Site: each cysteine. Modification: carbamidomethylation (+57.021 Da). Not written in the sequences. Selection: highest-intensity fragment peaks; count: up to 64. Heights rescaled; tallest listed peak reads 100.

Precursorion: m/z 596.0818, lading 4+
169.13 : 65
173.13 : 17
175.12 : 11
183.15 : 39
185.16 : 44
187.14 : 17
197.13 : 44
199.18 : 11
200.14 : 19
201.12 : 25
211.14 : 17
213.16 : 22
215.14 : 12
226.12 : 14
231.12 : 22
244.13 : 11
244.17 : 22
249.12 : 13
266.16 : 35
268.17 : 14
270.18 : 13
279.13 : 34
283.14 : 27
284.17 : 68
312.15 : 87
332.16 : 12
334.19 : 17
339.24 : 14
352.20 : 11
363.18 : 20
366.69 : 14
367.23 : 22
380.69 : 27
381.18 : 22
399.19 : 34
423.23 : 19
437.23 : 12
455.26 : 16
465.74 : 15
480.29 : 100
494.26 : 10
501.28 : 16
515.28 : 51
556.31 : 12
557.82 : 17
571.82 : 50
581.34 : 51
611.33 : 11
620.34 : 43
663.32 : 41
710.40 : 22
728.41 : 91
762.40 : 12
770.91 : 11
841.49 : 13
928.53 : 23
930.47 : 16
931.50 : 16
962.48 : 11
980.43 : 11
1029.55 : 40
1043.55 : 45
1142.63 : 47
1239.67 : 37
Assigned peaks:
169.13 → int(PV-CO)
173.13 → int(SI-CO)
183.15 → int(PI-CO)
185.16 → int(VI-CO)
197.13 → int(PV)
201.12 → int(SI)
211.14 → int(PI)
213.16 → int(VI)
226.12 → b2-H2O
244.13 → b2
249.12 → int(FT)
266.16 → y2-H2O
268.17 → int(PIG)
270.18 → int(IGV)
283.14 → int(PGQ)
284.17 → y2
312.15 → int(PVD)
332.16 → b6(2+)
334.19 → int(PVH)
363.18 → b3-H2O
367.23 → int(PIGV)
380.69 → b7(2+)
399.19 → int(PVDS)
437.23 → b8(2+)
465.74 → b9(2+)
480.29 → y4
515.28 → b10(2+)
571.82 → b11(2+)
581.34 → y5
620.34 → b12(2+)
663.32 → b6
710.40 → y6-H2O
728.41 → y6
762.40 → b15-NH3(2+)
770.91 → b15(2+)
841.49 → y7
928.53 → y8
930.47 → b9
1029.55 → b10
1043.55 → y9
1142.63 → b11
1239.67 → b12
Ranked matches:
- N(deam)KHPGQPIGVIPVDSIFTPVHK (0.65)
- NKHPGQ(deam)PIGVIPVDSIFTPVHK (0.30)
Precursor neutral mass: 2380.298 Da

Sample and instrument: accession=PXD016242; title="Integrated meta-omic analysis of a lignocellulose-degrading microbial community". Sample details: organism: SEM1b microbial consortium (Ruminiclostridium thermocellum, Coprothermobacter proteolyticus, Methanothermobacter thermautotrophicus and others); material: cells from culture; medium: spruce cellulose medium; time: 13 h. The enzyme used for digestion was trypsin. Instrument: Q Exactive, HCD.